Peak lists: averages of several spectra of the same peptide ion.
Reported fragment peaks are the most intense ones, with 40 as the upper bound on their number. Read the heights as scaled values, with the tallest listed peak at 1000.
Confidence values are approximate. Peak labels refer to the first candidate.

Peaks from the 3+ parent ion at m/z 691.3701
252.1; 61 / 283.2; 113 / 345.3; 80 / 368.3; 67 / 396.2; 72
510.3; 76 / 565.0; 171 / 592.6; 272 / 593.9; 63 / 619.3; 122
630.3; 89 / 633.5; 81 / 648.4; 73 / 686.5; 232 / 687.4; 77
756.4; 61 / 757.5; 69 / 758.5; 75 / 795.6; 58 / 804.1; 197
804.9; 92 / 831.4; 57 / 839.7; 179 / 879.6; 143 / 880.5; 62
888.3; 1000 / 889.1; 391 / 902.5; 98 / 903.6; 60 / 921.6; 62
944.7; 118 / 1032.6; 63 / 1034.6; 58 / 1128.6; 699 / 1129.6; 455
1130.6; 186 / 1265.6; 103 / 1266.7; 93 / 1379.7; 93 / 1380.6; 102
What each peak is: {"y3": 345.3, "y6": 686.5, "y8": 902.5, "y10": 1128.6, "y10^2+": 565.0, "y11": 1265.6, "y11^2+": 633.5, "y12": 1379.7, "y14^2+": 804.1, "y15^2+": 839.7, "y16^2+": 888.3, "y16^3+": 592.6, "y17^3+": 630.3, "y17^2+ or b9": 944.7, "y6 M+1": 687.4, "y8 M+1": 903.6, "y10 M+1": 1129.6, "y11 M+1": 1266.7}
Ranked matches:
  AIIPANINHPESEPMIIGR, 99%
PTMs: none; Backbone bonds with an ion: 10 of 18; Order not shown by the fragments: A1-I2, N6-I7, P10-E11, S12-E13, P14-I16, I17-R19

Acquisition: The sample was taken from Escherichia coli. The fragmentation method was HCD. Low-resolution MS/MS; allow 0.5 m/z on fragment masses.